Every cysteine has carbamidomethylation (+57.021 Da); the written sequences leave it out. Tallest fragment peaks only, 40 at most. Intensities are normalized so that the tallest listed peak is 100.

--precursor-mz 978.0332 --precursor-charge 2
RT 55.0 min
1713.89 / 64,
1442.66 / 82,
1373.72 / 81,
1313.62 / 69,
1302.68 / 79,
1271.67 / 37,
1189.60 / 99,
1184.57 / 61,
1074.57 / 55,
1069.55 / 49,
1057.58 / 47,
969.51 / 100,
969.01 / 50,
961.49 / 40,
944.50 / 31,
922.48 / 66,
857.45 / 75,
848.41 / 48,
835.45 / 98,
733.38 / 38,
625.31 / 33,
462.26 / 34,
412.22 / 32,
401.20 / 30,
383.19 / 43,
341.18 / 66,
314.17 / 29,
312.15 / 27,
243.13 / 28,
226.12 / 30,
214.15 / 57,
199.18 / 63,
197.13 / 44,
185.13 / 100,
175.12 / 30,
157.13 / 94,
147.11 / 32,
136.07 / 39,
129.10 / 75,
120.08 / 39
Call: QLPDKAIDLIDEAASSIR, 0.90
Mods: none | Chemical formula: C84H143N23O30 | Calculated mass: 1954.0371 Da | Error: +7.5 ppm | Backbone bonds with an ion: 9 of 17 | Precursor neutral mass: 1954.052 Da | Residues whose order the peaks leave open: Q1-L2, P3-K5, E12-I17
Ion assignments:
1713.89 / 64 [y16],
1442.66 / 82 [?],
1373.72 / 81 [y13],
1313.62 / 69 [?],
1302.68 / 79 [y12],
1271.67 / 37 [?],
1189.60 / 99 [y11],
1184.57 / 61 [?],
1074.57 / 55 [y10],
1069.55 / 49 [?],
1057.58 / 47 [?],
969.51 / 100 [precursor-NH3++],
969.01 / 50 [precursor-H2O++],
961.49 / 40 [y9],
944.50 / 31 [?],
922.48 / 66 [?],
857.45 / 75 [y16++],
848.41 / 48 [y8],
835.45 / 98 [?],
733.38 / 38 [y7],
625.31 / 33 [?],
462.26 / 34 [?],
412.22 / 32 [PDKA internal],
401.20 / 30 [?],
383.19 / 43 [?],
341.18 / 66 [PDK internal],
314.17 / 29 [?],
312.15 / 27 [?],
243.13 / 28 [?],
226.12 / 30 [?],
214.15 / 57 [a2],
199.18 / 63 [?],
197.13 / 44 [?],
185.13 / 100 [?],
175.12 / 30 [y1],
157.13 / 94 [?],
147.11 / 32 [?],
136.07 / 39 [?],
129.10 / 75 [?],
120.08 / 39 [?]

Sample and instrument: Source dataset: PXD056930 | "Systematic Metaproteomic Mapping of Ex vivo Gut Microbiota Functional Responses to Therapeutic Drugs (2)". The sample: organism: human gut metagenome; material: feces (ex vivo cultured gut microbiota). Proteins were proteolysed with trypsin. Instrument and fragmentation method: Orbitrap Exploris 480, HCD.